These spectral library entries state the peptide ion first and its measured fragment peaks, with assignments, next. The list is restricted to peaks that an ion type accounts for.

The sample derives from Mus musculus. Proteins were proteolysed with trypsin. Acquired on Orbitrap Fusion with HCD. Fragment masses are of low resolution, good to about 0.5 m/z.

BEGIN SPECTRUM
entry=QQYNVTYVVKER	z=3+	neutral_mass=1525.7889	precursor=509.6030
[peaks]
129.2 | 36% b(2)^2
136.1 | 100% imm(Y)
175.1 | 22% y(1)
240.1 | 33% b(2)-17
266.3 | 11% y(4)^2
304.3 | 15% y(2)
315.8 | 25% y(5)^2
397.4 | 30% y(6)^2
432.3 | 38% y(3)
433.3 | 10% y(3)+i
448.0 | 45% y(7)^2
497.6 | 34% y(8)^2
503.9 | 62% p-18^3
516.3 | 25% b(4)-18
531.4 | 86% y(4)
532.4 | 29% y(4)+i
554.5 | 34% y(9)^2
615.3 | 22% b(5)-18
630.4 | 65% y(5)
631.4 | 29% y(5)+i
716.3 | 16% b(6)-18
717.4 | 9% b(6)-18+i
793.5 | 65% y(6)
794.5 | 25% y(6)+i
879.5 | 11% b(7)-18
894.5 | 53% y(7)
895.5 | 29% y(7)+i
978.5 | 4% b(8)-18
993.6 | 11% y(8)
994.6 | 7% y(8)+i
1107.6 | 4% y(9)
1108.6 | 2% y(9)+i
END SPECTRUM
How sure: very strong

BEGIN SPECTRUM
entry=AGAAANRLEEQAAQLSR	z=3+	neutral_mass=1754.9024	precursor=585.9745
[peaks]
129.1 | 51% b(2)
175.2 | 21% y(1)
200.1 | 39% b(3)
262.1 | 16% y(2)
375.3 | 13% y(3)
485.4 | 10% y(4)-18
645.4 | 35% y(6)
646.4 | 17% y(6)+i
708.1 | 44% y(12)^2
743.6 | 92% y(13)^2
779.1 | 100% y(14)^2
814.7 | 33% y(15)^2
843.2 | 41% y(16)^2
902.5 | 8% y(8)
983.5 | 13% b(10)
984.5 | 10% b(10)+i
1031.5 | 6% y(9)
1111.6 | 3% b(11)
1182.6 | 2% b(12)
1253.7 | 2% b(13)
END SPECTRUM
How sure: very strong

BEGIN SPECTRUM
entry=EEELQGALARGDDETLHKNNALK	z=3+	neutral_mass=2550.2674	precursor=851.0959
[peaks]
129.1 | 37% y(1)-18
147.1 | 18% y(1)
231.1 | 13% a(2)
241.1 | 11% b(2)-18
259.1 | 10% b(2)
370.1 | 11% b(3)-18
388.2 | 15% b(3)
413.0 | 7% y(7)^2
501.5 | 6% b(4)
559.4 | 11% y(5)
584.6 | 9% y(10)^2
687.4 | 11% y(6)
845.4 | 100% p-18^3
933.6 | 19% y(17)^2
962.2 | 55% y(18)^2
1025.9 | 25% y(19)^2
1082.8 | 22% y(20)^2
END SPECTRUM
How sure: very strong

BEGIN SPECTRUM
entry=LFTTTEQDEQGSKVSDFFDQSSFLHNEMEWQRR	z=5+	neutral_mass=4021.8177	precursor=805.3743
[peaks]
120.2 | 25% imm(F)
175.1 | 41% y(1)
233.1 | 99% a(2)
261.2 | 45% b(2)
344.2 | 7% b(3)-18
362.3 | 12% b(3)
445.2 | 9% b(4)-18
574.9 | 18% y(8)^2
643.6 | 27% y(9)^2
645.3 | 12% y(4)
699.7 | 21% y(10)^2
773.7 | 36% y(11)^2
817.1 | 69% y(12)^2
860.6 | 100% y(13)^2
924.7 | 69% y(14)^2
1030.2 | 37% y(25)^3
1055.8 | 38% y(16)^2
1068.5 | 62% y(26)^3
1111.0 | 29% y(27)^3
1154.3 | 48% y(28)^3
1187.9 | 80% y(29)^3
1230.3 | 45% y(19)^2
1279.8 | 15% y(20)^2
END SPECTRUM
How sure: very strong